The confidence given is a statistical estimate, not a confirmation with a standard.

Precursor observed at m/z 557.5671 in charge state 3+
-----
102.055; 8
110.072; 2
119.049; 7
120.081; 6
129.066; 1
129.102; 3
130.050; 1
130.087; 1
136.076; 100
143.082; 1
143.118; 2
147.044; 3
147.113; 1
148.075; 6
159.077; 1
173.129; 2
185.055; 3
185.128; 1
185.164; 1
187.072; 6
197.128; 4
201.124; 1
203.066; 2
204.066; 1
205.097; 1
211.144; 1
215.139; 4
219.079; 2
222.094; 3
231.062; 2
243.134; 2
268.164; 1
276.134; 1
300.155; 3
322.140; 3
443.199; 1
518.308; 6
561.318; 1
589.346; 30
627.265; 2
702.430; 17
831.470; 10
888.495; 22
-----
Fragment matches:
147.11  y1
187.07  b2
129.10  y1-H2O
130.09  y1-NH3
102.06  a1
159.08  a2
322.14  int. SSF
120.08  immonium F
136.08  immonium Y
Candidate sequences:
- EGGEFEESSFFYDK, 0.60

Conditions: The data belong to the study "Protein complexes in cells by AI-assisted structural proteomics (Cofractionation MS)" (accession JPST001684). The sample was prepared from Bacillus subtilis subsp. subtilis str. 168. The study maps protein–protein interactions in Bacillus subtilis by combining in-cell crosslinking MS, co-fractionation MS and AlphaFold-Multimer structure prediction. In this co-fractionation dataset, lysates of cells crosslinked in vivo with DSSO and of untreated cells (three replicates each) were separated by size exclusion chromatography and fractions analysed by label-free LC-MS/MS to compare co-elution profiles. Recorded for this sample: strain: 168. Digestion was done with trypsin. Measured on Q Exactive.